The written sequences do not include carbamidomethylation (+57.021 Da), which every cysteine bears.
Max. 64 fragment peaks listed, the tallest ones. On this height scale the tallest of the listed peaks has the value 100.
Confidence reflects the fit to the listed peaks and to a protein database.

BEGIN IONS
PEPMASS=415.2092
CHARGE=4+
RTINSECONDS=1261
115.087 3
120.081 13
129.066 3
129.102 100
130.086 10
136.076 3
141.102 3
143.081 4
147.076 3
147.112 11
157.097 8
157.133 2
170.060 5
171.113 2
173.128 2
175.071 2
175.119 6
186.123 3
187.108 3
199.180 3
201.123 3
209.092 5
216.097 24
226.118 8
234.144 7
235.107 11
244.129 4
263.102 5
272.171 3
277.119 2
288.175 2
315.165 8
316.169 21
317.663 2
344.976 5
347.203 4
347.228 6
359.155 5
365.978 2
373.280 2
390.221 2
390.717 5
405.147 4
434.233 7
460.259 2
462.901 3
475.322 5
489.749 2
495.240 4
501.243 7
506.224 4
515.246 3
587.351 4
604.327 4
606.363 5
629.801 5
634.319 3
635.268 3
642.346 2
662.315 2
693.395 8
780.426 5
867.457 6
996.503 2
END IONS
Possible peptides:
* GVDKDFESSSMKISK (almost certain, 99%)
Modifications: none
Chemical formula: C70H116N18O26S
Theoretical neutral mass: 1656.8029 Da
Error: +2.9 ppm
Explained intensity: 65%
Organism: Homo sapiens
Precursor neutral mass: 1656.808 Da
Peak annotations:
ion	m/z
F immonium	120.081
a2	129.102
y1-NH3	130.086
int. SS-CO	147.076
y1	147.112
b2	157.097
int. IS-CO	173.128
int. SS	175.071
int. IS	201.123
y2	234.144
int. DF-CO	235.107
a3	244.129
int. DF	263.102
int. FE	277.119
y6++	347.203
y3	347.228
int. DKD	359.155
y7++	390.717
y8++	434.233
int. SMKI	460.259
y12+++	462.901
y4	475.322
y9-H2O++	489.749
y13+++	501.243
int. DKDF	506.224
b5	515.246
y5	606.363
y11++	629.801
a6	634.319
b6	662.315
y6	693.395
y7	780.426
y8	867.457
y9	996.503

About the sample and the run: Origin (species): Homo sapiens. The peptides result from digestion with trypsin. Tandem mass spectra were obtained by HCD.